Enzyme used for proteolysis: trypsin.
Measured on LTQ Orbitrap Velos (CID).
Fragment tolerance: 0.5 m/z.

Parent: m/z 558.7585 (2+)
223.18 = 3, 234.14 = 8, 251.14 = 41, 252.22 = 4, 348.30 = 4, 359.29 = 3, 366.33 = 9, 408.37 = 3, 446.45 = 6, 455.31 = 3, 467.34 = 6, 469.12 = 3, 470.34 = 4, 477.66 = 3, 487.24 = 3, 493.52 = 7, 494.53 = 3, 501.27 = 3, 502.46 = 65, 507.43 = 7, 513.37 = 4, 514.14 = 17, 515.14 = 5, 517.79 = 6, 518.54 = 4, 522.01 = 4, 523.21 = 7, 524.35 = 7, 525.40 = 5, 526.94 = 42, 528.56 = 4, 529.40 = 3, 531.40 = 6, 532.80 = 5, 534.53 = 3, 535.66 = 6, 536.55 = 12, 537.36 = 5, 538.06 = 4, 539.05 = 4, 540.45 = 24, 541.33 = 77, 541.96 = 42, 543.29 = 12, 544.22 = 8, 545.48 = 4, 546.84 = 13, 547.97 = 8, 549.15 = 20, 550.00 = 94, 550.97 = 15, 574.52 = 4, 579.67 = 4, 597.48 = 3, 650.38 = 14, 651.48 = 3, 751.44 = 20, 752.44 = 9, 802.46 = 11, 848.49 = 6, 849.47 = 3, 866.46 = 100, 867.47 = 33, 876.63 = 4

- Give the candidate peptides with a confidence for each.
  LHDTGM[Oxidation]SPSR
Confidence in the match: 0.99

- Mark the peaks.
  359.29 y3, 446.45 y4, 650.38 y6, 751.44 y7, 866.46 y8, 502.46 y9^2, 251.14 b2, 366.33 b3, 467.34 b4, 524.35 b5, 848.49 y8-H2O, 348.30 b3-H2O, 223.18 a2, 550.00 precursor-H2O^2, 651.48 y6 M+1, 752.44 y7 M+1, 867.47 y8 M+1